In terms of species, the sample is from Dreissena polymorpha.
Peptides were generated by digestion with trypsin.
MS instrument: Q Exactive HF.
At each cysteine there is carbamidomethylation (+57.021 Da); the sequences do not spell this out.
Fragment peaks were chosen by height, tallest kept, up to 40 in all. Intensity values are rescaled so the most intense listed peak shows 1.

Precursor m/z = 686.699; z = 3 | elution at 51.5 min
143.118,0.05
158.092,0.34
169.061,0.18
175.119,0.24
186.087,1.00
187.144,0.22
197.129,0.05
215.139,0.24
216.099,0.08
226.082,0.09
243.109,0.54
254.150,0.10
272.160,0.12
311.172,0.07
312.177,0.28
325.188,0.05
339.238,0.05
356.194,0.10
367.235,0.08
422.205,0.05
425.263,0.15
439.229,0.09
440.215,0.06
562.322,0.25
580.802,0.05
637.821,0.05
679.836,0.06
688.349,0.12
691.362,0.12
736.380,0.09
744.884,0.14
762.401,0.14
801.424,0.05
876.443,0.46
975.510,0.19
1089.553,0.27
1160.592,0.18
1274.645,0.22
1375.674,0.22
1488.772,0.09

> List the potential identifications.
NAGLTILTNANVNAEHIHR (confidence 0.99)

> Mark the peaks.
a2 158.092; b2-17 169.061; y1 175.119; b2 186.087; int LT-28 187.144; int LT-18 197.129; int LT 215.139; int TN 216.099; b3-17 226.082; b3 243.109; int GLT-18 254.150; int GLT 272.160; y2 312.177; b4 356.194; y3 425.263; b5-18 439.229; b5-17 440.215; y4 562.322; y10^2 580.802; y11^2 637.821; y12-17^2 679.836; y12^2 688.349; y5 691.362; y13-17^2 736.380; y13^2 744.884; y6 762.401; y14^2 801.424; y7 876.443; y8 975.510; y9 1089.553; y10 1160.592; y11 1274.645; y12 1375.674; y13 1488.772

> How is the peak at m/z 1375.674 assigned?
The ion at m/z 1375.674 is y12, corresponding to the last 12 residues (TNANVNAEHIHR), charge 1+.

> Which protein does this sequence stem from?
NTR domain-containing protein (DPMN_128611, A0A9D4JWL6), residues 99 to 117.